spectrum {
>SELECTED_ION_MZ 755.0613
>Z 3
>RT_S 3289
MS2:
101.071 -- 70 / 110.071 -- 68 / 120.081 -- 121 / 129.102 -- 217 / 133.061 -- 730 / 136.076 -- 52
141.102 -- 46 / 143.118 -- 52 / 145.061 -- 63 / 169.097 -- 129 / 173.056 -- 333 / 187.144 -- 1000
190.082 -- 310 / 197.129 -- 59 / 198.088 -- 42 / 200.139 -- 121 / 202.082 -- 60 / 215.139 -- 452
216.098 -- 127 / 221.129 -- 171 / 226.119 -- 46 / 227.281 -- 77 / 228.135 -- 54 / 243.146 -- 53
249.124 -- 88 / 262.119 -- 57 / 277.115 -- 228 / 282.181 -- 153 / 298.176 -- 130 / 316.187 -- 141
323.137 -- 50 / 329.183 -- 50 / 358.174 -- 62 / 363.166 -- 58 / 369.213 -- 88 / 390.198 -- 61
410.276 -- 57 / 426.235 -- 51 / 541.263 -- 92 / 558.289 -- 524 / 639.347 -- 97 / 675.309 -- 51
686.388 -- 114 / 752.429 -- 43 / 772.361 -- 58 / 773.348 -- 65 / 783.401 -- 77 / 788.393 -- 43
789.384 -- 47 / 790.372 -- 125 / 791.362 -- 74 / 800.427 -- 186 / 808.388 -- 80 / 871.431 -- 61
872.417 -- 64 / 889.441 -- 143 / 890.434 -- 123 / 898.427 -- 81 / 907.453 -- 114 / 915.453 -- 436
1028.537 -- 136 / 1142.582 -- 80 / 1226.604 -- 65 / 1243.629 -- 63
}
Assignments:
  133.061 y1 +N
  190.082 y2 +G
  277.115 y3 +S
  390.198 y4 +L
  558.289 y6 +PA
  686.388 y7 +K
  800.427 y8 +N
  915.453 y9 +D
  1028.537 y10 +I
  1142.582 y11 +N
  1243.629 y12 +T
  215.139 b2 +TL
  316.187 b3 +T
  808.388 b8
  907.453 b9 +V
  173.056 y2-NH3
  541.263 y6-NH3
  783.401 y8-NH3
  898.427 y9-NH3
  1226.604 y12-NH3
  197.129 b2-H2O
  298.176 b3-H2O
  790.372 b8-H2O
  791.362 b8-NH3
  889.441 b9-H2O
  890.434 b9-NH3
  187.144 a2
  141.102 internal-PA-CO
  145.061 internal-SG
  169.097 internal-PA
  198.088 internal-TN-H2O
  200.139 internal-NI-CO
  202.082 internal-NS
  216.098 internal-TN
  221.129 internal-TF-CO
  228.135 internal-NI
  243.146 internal-NK
  249.124 internal-TF
  262.119 internal-FN
  282.181 internal-PAL
  329.183 internal-LTN
  358.174 internal-DNK
  363.166 internal-TFN
  369.213 internal-PALS
  410.276 internal-KPAL
  426.235 internal-PALSG
  120.081 immonium F
Sequence: TLTFNSSGVLTNIDNKPALSGN
Assignment confidence: 99%
Calculated monoisotopic mass: 2262.1492 Da
Precursor mass error: +5.7 ppm
Intensity explained: 87%
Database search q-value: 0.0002
Observed mass: 2262.162 Da
Order not fixed by the main ion series: T1-L2, F4-G8, P17-A18

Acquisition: For digestion, trypsin was used. Fragmentation mode: HCD.